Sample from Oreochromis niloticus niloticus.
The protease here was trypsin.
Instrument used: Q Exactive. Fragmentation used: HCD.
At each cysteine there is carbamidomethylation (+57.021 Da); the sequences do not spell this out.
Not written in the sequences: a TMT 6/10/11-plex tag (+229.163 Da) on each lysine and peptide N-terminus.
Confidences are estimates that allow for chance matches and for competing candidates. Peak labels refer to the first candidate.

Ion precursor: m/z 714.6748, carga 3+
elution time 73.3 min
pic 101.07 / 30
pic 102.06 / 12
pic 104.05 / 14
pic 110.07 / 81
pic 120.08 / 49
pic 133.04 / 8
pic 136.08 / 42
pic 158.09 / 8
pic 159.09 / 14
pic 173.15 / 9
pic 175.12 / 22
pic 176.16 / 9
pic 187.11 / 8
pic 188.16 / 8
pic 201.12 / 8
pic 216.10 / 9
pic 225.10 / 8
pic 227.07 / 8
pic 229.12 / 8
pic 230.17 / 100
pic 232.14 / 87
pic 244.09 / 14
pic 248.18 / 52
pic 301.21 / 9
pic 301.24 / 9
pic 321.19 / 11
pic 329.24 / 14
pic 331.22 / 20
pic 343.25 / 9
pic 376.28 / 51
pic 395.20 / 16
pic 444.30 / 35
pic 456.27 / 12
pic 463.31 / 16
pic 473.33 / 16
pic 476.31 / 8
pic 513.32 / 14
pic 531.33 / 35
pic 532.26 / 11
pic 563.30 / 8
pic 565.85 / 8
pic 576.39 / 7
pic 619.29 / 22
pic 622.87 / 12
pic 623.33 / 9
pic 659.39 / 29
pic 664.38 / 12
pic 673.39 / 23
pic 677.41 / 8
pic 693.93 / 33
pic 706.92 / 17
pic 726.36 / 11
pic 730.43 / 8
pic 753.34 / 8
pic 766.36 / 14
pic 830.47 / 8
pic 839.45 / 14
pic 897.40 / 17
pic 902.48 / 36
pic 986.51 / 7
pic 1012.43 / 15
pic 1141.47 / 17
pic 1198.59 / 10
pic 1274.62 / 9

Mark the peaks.
Imm-Q at 101.07, Imm-E at 102.06, Imm-M at 104.05, Imm-H at 110.07, Imm-F at 120.08, Imm-Y at 136.08, y1-NH3 at 158.09, y1 at 175.12, internal-LS at 201.12, internal-SQ at 216.10, internal-SH at 225.10, internal-VE at 229.12, cleaved tag at 230.17, y2 at 232.14, internal-QD at 244.09, b1 at 331.22, y3 at 395.20, b2 at 444.30, b3-H2O at 513.32, b3 at 531.33, y4 at 532.26, y5 at 619.29, b4 at 659.39, y6 at 766.36, y7 at 897.40, b6 at 902.48, y8 at 1012.43, y9 at 1141.47

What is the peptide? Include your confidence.
TLSQQDVEDMFSHYGR
Confidence: 99%